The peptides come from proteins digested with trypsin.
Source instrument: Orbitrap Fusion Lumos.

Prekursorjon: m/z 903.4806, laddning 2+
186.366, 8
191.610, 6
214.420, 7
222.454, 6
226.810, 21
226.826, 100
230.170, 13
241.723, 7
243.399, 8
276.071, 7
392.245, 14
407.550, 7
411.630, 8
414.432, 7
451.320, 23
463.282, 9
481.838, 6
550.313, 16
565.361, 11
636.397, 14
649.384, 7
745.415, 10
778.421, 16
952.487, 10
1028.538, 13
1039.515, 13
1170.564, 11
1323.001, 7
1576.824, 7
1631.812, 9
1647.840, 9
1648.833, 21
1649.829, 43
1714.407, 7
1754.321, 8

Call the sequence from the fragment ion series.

Precursor: m/z 903.4806; charge: 2+; neutral mass: 1804.947 Da.

y ions: C-terminus first, starting mass water plus a proton (19.018):
y1 451.320: +432.302 = K(+304.21)
y2 565.361: +114.041 = N
y3 636.397: +71.036 = A
y? 1028.538: +392.141 = a gap that this step does not resolve
Last y ion to whole peptide (MH+): 777.42 = a gap that this step does not resolve

b series, read from the N-terminus, starting from a proton (1.007):
b1 392.245: +391.238 = S with the terminal +304.21
b2 463.282: +71.037 = A
b3 550.313: +87.031 = S
b4 649.384: +99.071 = V
b5 778.421: +129.037 = E
b7 952.487: +174.066 = perhaps A + C, or S + S (order unknown)
b8 1039.515: +87.028 = S
b9 1170.564: +131.049 = M
What is left from the last b ion to MH+ less water: 617.38 = a gap that this step does not resolve

These singly charged ions give only part of the sequence: (tmtpro)-SASVE<gap 174.066>SMANK(tmtpro).

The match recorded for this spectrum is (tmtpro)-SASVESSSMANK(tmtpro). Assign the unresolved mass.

- SS: calculated 174.064, observed 174.066
The peptide's calculated mass is 1804.949 Da.

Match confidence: secure
Peak labels:
- b1, 392.245
- y1, 451.320
- b2, 463.282
- b3, 550.313
- y2, 565.361
- y3, 636.397
- b4, 649.384
- b5, 778.421
- b7, 952.487
- y7, 1028.538
- b8, 1039.515
- b9, 1170.564